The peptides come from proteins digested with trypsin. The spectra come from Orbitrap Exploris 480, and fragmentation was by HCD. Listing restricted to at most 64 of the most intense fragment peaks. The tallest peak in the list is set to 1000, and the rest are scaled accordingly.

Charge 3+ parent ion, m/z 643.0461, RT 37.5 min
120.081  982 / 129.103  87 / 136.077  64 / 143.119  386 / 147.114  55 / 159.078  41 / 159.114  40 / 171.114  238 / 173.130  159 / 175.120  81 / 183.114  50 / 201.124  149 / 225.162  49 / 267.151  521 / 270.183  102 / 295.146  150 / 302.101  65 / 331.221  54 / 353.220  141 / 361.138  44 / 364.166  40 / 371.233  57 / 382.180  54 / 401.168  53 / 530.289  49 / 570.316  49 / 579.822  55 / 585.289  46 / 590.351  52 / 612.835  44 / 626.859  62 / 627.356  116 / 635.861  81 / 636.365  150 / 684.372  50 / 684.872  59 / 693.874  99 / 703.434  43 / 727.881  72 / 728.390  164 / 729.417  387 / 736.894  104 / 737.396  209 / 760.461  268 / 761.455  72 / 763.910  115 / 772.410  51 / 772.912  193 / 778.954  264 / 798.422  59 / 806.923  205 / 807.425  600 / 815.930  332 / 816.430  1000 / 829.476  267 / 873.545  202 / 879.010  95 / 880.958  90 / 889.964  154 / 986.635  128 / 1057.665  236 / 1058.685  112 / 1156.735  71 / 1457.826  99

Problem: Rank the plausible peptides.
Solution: {"GIVTVGDEVAIIGIKDTVK": "high"}

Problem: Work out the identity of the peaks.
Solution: 129.103 y1-H2O, 143.119 a2, 147.114 y1, 171.114 b2, 270.183 b3, 302.101 internal GDE, 353.220 b4-H2O, 371.233 b4, 401.168 internal VGDE, 590.351 y5, 703.434 y6, 729.417 y14++, 760.461 y7, 778.954 y15++, 829.476 y16++, 873.545 y8, 879.010 y17++, 986.635 y9, 1057.665 y10, 1156.735 y11, 1457.826 y14

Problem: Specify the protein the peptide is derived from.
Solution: Elongation factor Tu (tuf, A0A4P6HN18, Solidesulfovibrio carbinolicus), residues 238 to 256.

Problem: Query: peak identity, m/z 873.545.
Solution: For m/z 873.545, the assignment is y8: the last 8 residues (IGIKDTVK), charge 1+.